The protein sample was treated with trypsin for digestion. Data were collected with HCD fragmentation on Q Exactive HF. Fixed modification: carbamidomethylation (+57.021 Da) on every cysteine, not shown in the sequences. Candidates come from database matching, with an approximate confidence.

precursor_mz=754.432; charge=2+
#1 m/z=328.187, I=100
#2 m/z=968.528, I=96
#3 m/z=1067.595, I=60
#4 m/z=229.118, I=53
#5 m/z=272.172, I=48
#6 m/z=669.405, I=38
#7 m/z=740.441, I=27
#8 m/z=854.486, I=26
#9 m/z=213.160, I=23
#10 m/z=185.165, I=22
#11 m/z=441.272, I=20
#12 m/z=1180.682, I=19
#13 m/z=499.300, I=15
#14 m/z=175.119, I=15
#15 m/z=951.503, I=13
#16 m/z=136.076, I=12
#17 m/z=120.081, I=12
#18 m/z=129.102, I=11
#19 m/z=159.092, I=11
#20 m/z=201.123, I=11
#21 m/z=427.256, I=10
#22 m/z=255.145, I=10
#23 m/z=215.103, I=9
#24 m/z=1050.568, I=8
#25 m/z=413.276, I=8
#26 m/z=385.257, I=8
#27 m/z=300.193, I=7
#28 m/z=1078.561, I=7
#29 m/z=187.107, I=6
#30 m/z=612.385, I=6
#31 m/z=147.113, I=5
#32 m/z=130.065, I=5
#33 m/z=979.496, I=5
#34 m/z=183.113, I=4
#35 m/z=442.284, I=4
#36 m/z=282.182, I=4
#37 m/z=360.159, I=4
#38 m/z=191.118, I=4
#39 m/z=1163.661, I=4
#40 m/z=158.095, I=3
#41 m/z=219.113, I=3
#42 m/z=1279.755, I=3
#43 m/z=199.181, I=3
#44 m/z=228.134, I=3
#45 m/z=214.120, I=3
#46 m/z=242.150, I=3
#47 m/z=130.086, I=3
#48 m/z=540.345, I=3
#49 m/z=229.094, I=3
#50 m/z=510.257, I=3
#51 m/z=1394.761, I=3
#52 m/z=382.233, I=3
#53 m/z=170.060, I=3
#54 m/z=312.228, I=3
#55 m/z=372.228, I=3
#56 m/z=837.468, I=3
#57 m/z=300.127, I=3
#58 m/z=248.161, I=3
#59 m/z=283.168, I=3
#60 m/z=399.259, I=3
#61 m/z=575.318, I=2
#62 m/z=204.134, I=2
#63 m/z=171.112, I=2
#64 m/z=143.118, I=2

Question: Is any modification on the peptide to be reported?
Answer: None to report.

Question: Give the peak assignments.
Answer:
175.119,y1
272.172,y2
385.257,y3
499.300,y4
612.385,y5
669.405,y6
740.441,y7
854.486,y8
968.528,y9
1067.595,y10
1180.682,y11
1279.755,y12
229.118,b2
328.187,b3
441.272,b4
540.345,b5
158.095,y1-NH3
255.145,y2-NH3
951.503,y9-NH3
1050.568,y10-NH3
1163.661,y11-NH3
201.123,a2
300.193,a3
413.276,a4
143.118,internal-GI-CO
171.112,internal-GI
185.165,internal-VL-CO
187.107,internal-DV-CO
213.160,internal-VL
214.120,internal-VN
215.103,internal-DV
228.134,internal-IN
229.094,internal-NN
242.150,internal-AGI
312.228,internal-VLV
427.256,internal-DVLV

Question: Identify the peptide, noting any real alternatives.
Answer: IDVLVNNAGINIPR (confidence 99%)

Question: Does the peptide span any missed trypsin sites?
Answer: None present.

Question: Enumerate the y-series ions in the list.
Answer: y1, y2, y3, y4, y5, y6, y7, y8, y9, y10, y11 and y12.

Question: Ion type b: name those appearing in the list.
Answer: b2, b3, b4 and b5.